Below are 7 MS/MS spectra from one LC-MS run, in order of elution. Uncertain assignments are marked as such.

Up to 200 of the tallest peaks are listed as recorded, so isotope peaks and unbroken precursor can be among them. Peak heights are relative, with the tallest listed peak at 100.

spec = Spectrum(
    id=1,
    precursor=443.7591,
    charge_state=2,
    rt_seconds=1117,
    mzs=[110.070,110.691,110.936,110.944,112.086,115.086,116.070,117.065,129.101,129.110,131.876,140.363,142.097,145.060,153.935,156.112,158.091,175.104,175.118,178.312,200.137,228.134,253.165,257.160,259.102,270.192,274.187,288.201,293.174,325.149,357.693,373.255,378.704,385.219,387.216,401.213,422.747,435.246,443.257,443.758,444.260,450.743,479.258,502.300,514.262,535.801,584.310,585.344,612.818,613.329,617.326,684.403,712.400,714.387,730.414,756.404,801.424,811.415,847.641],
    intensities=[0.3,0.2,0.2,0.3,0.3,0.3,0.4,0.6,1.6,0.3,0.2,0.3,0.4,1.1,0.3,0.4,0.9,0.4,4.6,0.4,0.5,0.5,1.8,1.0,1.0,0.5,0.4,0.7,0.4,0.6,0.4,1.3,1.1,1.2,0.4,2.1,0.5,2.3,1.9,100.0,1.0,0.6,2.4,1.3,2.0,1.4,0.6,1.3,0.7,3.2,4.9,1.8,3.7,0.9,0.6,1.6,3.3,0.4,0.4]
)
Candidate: LRDEVVR
Posterior probability: 95%
Cleavages seen: 6 of 6; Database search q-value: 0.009; Residues whose order the peaks leave open: none
Fragment annotation:
175.118  y1+ +R
274.187  y2+ +V
373.255  y3+ +V
502.300  y4+ +E
617.326  y5+ +D
387.216  y6++ +R
270.192  b2+ +LR
385.219  b3+ +D
514.262  b4+ +E
613.329  b5+ +V
712.400  b6+ +V
158.091  y1-NH3+
257.160  y2-NH3+
756.404  y6-NH3+
378.704  y6-NH3++
253.165  b2-NH3+
684.403  a6+
435.246  p-NH3++
443.758  p++
112.086  imm(R-NH3)
444.260  p++ 13C

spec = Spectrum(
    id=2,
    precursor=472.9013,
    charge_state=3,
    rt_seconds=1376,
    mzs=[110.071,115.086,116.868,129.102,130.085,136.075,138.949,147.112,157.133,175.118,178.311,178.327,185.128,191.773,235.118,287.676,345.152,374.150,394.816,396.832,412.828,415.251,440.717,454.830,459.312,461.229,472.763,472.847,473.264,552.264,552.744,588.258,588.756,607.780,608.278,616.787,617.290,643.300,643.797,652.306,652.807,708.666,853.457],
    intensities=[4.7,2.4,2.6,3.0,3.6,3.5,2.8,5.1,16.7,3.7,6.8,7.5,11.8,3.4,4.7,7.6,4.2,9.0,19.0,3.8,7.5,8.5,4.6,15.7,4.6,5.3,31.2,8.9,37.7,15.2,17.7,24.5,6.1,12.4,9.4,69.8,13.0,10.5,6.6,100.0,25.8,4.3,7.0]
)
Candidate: IAEVC[Nethylmaleimide]SDDRRK
Posterior probability: 95%
Cleavages seen: 6 of 10; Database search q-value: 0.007; Residues whose order the peaks leave open: V4-D7
Fragment annotation:
147.112  y1+ +K
459.312  y3+ +RR
287.676  y4++ +D
552.264  y8++
616.787  y9++ +E
652.306  y10++ +A
185.128  b2+ +IA
129.102  y1-H2O+
130.085  y1-NH3+
607.780  y9-H2O++
643.300  y10-H2O++
157.133  a2+
608.278  y9-H2O++ 13C
617.290  y9++ 13C
643.797  y10-H2O++ 13C
652.807  y10++ 13C

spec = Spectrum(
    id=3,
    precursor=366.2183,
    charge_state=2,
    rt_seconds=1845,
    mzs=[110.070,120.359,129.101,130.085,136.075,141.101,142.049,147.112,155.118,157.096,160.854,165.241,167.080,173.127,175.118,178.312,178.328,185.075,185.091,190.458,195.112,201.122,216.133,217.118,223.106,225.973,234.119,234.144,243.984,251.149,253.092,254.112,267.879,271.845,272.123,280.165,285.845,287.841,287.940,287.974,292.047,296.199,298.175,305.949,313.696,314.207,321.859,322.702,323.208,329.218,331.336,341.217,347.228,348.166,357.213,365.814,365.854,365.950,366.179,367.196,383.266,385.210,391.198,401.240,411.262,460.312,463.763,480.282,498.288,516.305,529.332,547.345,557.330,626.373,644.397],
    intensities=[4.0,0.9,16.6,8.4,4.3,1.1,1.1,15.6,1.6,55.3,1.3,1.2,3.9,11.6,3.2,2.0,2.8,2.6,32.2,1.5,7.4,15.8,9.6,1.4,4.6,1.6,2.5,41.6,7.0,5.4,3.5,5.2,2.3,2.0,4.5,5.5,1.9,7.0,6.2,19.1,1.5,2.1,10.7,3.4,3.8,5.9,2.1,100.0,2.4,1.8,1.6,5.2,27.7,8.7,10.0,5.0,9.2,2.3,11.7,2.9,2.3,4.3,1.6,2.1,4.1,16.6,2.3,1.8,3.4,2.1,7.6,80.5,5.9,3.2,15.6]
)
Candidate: SPSLLSK
Posterior probability: 95%
Cleavages seen: 6 of 6; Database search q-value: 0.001; Residues whose order the peaks leave open: none
Fragment annotation:
147.112  y1+ +K
234.144  y2+ +S
347.228  y3+ +L
460.312  y4+ +L
547.345  y5+ +S
644.397  y6+ +P
322.702  y6++
185.091  b2+ +SP
272.123  b3+ +S
385.210  b4+ +L
498.288  b5+ +L
129.101  y1-H2O+
130.085  y1-NH3+
216.133  y2-H2O+
217.118  y2-NH3+
329.218  y3-H2O+
529.332  y5-H2O+
313.696  y6-H2O++
167.080  b2-H2O+
254.112  b3-H2O+
480.282  b5-H2O+
157.096  a2+
357.213  p-H2O++
173.127  int(SL-CO)
201.122  int(SL)
280.165  int(PSL-H2O)
296.199  int(SLL-H2O)
298.175  int(PSL)
314.207  int(SLL)
401.240  int(SLLS)
411.262  int(PSLL)

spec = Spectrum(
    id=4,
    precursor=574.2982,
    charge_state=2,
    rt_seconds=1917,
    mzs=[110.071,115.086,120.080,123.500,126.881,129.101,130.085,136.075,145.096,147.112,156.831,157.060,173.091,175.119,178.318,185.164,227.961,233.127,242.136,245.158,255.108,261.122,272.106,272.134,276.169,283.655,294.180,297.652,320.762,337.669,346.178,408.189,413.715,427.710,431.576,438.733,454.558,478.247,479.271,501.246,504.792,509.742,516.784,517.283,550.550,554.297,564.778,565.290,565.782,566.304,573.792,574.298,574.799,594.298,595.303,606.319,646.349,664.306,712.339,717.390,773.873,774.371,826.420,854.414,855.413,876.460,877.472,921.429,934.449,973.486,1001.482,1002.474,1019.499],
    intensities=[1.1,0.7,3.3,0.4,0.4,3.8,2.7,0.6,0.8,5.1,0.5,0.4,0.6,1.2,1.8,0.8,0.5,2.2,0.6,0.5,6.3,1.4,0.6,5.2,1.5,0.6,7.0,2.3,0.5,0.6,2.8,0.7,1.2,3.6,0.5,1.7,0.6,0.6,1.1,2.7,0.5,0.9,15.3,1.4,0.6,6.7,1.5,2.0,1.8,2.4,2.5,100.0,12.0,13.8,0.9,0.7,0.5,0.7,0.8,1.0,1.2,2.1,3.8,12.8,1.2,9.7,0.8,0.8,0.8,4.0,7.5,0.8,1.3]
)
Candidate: DRPPQPYFK
Posterior probability: 85%
Other contenders: something unlisted, probability 15%
Cleavages seen: 6 of 8; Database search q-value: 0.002; Residues whose order the peaks leave open: P3-Q5
Fragment annotation:
147.112  y1+ +K
294.180  y2+ +F
554.297  y4+ +PY
876.460  y7+ +PPQ
438.733  y7++
516.784  y8++ +R
272.134  b2+ +DR
594.298  b5+ +PPQ
297.652  b5++
346.178  b6++ +P
854.414  b7+ +Y
427.710  b7++
1001.482  b8+ +F
501.246  b8++
129.101  y1-H2O+
130.085  y1-NH3+
276.169  y2-H2O+
255.108  b2-NH3+
337.669  b6-NH3++
566.304  a5+
826.420  a7+
973.486  a8+
565.290  p-H2O++
565.782  p-NH3++
574.298  p++
233.127  int(PY-CO)
261.122  int(PY)
408.189  int(PYF)
479.271  int(RPPQ)
120.080  imm(F)
136.075  imm(Y)
517.283  y8++ 13C
574.799  p++ 13C
595.303  b5+ 13C
855.413  b7+ 13C

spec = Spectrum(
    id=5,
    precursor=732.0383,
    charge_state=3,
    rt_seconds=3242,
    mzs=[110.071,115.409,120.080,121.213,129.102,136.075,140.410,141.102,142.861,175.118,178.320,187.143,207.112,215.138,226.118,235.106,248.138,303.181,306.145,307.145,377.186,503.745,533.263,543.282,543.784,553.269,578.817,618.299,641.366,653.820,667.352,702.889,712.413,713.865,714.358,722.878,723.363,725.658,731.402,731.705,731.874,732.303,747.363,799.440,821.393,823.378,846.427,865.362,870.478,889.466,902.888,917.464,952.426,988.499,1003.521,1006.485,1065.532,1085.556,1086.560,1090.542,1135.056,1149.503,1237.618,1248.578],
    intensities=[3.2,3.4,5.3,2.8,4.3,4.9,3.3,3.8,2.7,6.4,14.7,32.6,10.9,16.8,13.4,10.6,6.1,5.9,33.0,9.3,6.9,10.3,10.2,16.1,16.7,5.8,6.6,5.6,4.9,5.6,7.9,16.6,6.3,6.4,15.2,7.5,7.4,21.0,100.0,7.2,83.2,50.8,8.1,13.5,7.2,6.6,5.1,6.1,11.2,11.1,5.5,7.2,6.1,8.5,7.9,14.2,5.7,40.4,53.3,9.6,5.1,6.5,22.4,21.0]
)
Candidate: HSLSGAPNGMLSTAASANAPLAR
Posterior probability: 90%
Cleavages seen: 9 of 22; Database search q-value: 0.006; Residues whose order the peaks leave open: H1-A6, P7-G9, S12-A14, N18-A22
Fragment annotation:
175.118  y1+ +R
641.366  y6+
712.413  y7+ +A
799.440  y8+ +S
870.478  y9+ +A
553.269  b6+
821.393  b9+ +PNG
952.426  b10+ +M
1065.532  b11+ +L
533.263  b11++
618.299  b13-H2O++
653.820  b14-H2O++
110.071  imm(H)

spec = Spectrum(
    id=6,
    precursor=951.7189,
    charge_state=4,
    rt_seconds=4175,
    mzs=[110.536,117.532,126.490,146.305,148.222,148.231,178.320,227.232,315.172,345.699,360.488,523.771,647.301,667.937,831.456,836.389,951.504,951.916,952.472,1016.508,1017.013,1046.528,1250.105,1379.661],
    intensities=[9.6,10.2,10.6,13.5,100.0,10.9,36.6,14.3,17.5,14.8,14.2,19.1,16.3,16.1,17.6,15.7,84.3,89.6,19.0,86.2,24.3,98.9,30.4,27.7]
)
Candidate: TPTLDRPEGDYFSLRPSVPPDSATSAPLASPTMSSR
Posterior probability: 60%
Other contenders: something unlisted, probability 40%
Fragment annotation:
836.389  y8+
1046.528  y10+ +PL
523.771  y10++
1016.508  b18++
1250.105  b23++
1379.661  b26++ +TSA
1017.013  b18++ 13C

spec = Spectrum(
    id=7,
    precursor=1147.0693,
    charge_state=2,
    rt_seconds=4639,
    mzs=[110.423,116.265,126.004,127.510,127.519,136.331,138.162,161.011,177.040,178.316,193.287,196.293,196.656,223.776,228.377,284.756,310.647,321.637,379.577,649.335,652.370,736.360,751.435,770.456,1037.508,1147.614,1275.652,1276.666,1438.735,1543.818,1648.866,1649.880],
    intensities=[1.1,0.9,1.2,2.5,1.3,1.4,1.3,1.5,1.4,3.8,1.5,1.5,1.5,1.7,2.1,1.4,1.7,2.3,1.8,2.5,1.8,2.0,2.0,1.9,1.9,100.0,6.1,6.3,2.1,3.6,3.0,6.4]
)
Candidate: GGGSLSDAPIYPIESLSPYQNK
Posterior probability: 60%
Other contenders: something unlisted, probability 40%
Fragment annotation:
649.335  y5+
736.360  y6+ +S
1275.652  y11+
1438.735  y12+ +Y
1648.866  y14+ +PI
1276.666  y11+ 13C

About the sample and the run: The study's record names Yarrowia lipolytica and Rhodotorula toruloides. Recorded for this sample: strain: IFO0880; material: cells; method: label-free data-dependent acquisition, Orbitrap Fusion Lumos. Proteolysis: trypsin. MS/MS fragmentation: HCD.